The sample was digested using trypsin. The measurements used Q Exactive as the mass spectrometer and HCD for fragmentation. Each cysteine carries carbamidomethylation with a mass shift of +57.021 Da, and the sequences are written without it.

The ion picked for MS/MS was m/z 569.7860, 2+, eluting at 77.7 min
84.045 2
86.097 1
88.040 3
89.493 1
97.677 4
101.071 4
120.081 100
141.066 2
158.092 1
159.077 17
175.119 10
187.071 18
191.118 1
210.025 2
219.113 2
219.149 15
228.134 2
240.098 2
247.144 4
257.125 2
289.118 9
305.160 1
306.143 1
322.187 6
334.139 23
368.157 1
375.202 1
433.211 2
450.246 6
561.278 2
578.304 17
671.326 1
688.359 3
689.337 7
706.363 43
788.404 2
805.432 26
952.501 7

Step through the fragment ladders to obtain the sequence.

In neutral form, the 2+ precursor at m/z 569.7860 has a mass of 1137.557 Da.

Reading from the C-terminal end, the y series starts at water plus a proton (19.018):
y1 175.119: +156.101 = R
y2 322.187: +147.068 = F
y3 450.246: +128.059 = Q
y4 578.304: +128.058 = Q
y5 706.363: +128.059 = Q
y6 805.432: +99.069 = V
y7 952.501: +147.069 = F
Step from the final y ion to the whole peptide (MH+): 186.06 = a gap that could be W, or A + D, or E + G

Stepping through the b ions from the N-terminus, beginning from a proton (1.007):
b(n) 187.071: +186.064 = a gap that could be W, or A + D, or E + G
b(n) 334.139: +147.068 = F
b(n) 433.211: +99.072 = V

Putting the steps together: <186.064>FVQQQFR. This is not a full sequence.

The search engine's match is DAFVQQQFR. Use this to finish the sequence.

186.064: DA, 186.064 by calculation
The peptide's calculated mass is 1137.557 Da.

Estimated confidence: 0.99
Peaks accounted for: 84.045 [immonium Q-NH3] | 88.040 [a(1)] | 101.071 [immonium Q] | 120.081 [immonium F] | 158.092 [y(1)-NH3] | 159.077 [a(2)] | 175.119 [y(1)] | 187.071 [b(2)] | 191.118 [internal AF-CO] | 219.113 [internal AF] | 219.149 [internal FV-CO] | 228.134 [internal VQ] | 247.144 [internal FV] | 257.125 [internal QQ] | 305.160 [y(2)-NH3] | 306.143 [a(3)] | 322.187 [y(2)] | 334.139 [b(3)] | 375.202 [internal FVQ] | 433.211 [b(4)] | 450.246 [y(3)] | 561.278 [precursor-NH3++] | 578.304 [y(4)] | 706.363 [y(5)] | 788.404 [y(6)-NH3] | 805.432 [y(6)] | 952.501 [y(7)]